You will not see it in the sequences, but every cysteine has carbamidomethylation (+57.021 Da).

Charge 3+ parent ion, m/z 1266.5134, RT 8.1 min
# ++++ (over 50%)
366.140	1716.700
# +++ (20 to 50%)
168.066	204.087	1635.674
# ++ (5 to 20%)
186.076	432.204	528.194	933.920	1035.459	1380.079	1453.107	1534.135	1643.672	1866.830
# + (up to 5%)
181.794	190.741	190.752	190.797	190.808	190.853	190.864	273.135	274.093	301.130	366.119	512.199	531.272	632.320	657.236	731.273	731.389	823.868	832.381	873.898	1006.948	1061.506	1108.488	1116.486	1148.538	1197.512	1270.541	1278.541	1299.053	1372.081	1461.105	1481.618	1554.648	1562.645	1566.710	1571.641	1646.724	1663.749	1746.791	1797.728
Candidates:
1. HYTN(HexNAc5Hex6Fuc1)SSQDVTVPCR	very likely, 90%
PTMs: an N-glycan of composition HexNAc5Hex6Fuc1 on N4; Molecular formula: C150H241N27O84S; Precursor error: +1.2 ppm; Share of listed intensity explained: 62%; Bonds covered: 7 of 13; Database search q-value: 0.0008; Neutral mass: 3796.518 Da; Stretches of unproven order: H1-Y2, T3-N4, S6-D8, P12-R14
Assignments:
HexNAc-2H2O 168.066
HexNAc-H2O 186.076
HexNAc 204.087
a2+ 273.135
b2+ 301.130
HexHexNAc 366.140
y3+ 432.204
HexHexNAcFuc 512.199
Hex2HexNAc 528.194
y4+ 531.272
y5+ 632.320
y6+ 731.389
Y0++ 832.381
Y1++ 933.920
Y1+Fuc++ 1006.948
Y2++ 1035.459
y9+ 1061.506
Y2+Fuc++ 1108.488
Y3++ 1116.486
y10+ 1148.538
Y4++ 1197.512
Y5++ 1278.541
Y0+ 1663.749
Y1+ 1866.830

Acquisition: The biological material was derived from Homo sapiens. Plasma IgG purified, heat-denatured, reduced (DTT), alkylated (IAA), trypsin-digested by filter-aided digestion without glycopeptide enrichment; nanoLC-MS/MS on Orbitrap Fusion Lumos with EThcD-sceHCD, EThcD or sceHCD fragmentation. Cleavage enzyme: trypsin. Measured on Orbitrap Fusion Lumos (HCD).